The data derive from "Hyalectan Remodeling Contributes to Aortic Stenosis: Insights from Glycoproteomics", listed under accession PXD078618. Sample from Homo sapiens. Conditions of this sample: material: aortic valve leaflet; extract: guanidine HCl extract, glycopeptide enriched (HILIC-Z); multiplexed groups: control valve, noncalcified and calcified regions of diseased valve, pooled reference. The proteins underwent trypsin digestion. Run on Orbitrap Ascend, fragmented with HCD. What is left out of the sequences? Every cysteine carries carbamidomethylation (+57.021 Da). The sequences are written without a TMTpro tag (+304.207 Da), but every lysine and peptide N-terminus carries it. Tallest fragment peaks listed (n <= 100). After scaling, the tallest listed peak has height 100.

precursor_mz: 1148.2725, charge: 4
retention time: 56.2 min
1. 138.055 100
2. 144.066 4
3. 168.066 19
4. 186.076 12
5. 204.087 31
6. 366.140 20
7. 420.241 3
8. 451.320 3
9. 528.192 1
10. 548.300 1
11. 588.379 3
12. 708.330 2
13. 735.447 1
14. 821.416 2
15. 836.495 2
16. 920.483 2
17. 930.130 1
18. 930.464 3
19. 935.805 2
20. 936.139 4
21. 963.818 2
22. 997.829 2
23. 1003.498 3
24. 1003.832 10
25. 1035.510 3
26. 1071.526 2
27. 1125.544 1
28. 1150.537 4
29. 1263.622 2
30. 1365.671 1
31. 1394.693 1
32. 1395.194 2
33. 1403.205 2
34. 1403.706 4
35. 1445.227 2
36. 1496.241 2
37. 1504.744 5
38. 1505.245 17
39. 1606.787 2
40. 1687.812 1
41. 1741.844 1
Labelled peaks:
- oxonium HexNAc fragment, 138.055
- oxonium HexNAc fragment, 144.066
- oxonium HexNAc-2H2O, 168.066
- oxonium HexNAc-H2O, 186.076
- oxonium HexNAc, 204.087
- oxonium HexHexNAc, 366.140
- b1, 420.241
- y1, 451.320
- oxonium Hex2HexNAc, 528.192
- b2, 548.300
- y2, 588.379
- b3, 708.330
- y3, 735.447
- b4, 821.416
- y4, 836.495
- b5, 920.483
- Y0+++, 935.805
- Y0+++ isotope, 936.139
- Y1+++, 1003.498
- Y1+++ isotope, 1003.832
- b6, 1035.510
- b7, 1150.537
- b8, 1263.622
- Y0++, 1403.205
- Y0++ isotope, 1403.706
- Y1++, 1504.744
- Y1++ isotope, 1505.245
First choice: DQCIVDDITYNVNDTFHK with an N-glycan of about 1785 Da, composition not settled, probable, 90%